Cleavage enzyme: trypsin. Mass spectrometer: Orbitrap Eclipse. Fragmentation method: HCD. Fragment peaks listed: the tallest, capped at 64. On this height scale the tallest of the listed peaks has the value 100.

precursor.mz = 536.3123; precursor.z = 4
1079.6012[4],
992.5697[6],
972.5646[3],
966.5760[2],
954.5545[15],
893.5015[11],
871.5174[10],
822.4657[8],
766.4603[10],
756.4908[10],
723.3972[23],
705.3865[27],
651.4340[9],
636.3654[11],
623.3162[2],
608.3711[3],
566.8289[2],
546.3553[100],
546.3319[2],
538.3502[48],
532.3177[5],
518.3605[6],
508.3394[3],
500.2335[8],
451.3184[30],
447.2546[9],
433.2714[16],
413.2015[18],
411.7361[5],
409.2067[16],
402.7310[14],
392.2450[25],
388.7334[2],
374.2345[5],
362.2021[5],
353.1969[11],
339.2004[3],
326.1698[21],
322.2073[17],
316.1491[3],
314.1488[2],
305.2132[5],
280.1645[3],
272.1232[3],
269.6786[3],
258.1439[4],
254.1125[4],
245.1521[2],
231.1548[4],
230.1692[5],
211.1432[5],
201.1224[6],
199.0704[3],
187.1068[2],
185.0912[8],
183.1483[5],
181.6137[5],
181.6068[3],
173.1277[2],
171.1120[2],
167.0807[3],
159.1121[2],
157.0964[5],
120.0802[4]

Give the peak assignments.
451.3184 y1+ +K(+304.21) | 538.3502 y2+ +S | 269.6786 y2++ | 651.4340 y3+ +L | 766.4603 y4+ +D | 966.5760 y6+ +SL | 532.3177 y7++ +P | 392.2450 b1+ +(+304.21)-S | 636.3654 b3+ +PF | 723.3972 b4+ +S | 822.4657 b5+ +V | 893.5015 b6+ +A | 992.5697 b7+ +V | 1079.6012 b8+ +S | 566.8289 y8-H2O++ | 705.3865 b4-H2O+ | 608.3711 a3+ | 254.1125 int(SPS-H2O) | 258.1439 int(SVA) | 272.1232 int(SPS) | 316.1491 int(SLD) | 413.2015 int(PSLD) | 120.0802 imm. F | 305.2132 tag ion

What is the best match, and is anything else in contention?
(+304.21)-SPFSVAVSPSLDLSK(+304.21)
Match confidence: 0.99

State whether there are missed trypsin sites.
None present.

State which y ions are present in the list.
y1, y2, y3, y4, y6 and y7.

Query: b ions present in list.
b1, b3, b4, b5, b6, b7 and b8.

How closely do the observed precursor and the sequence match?
From the calculated m/z, 536.3130, an error of -1.3 ppm follows.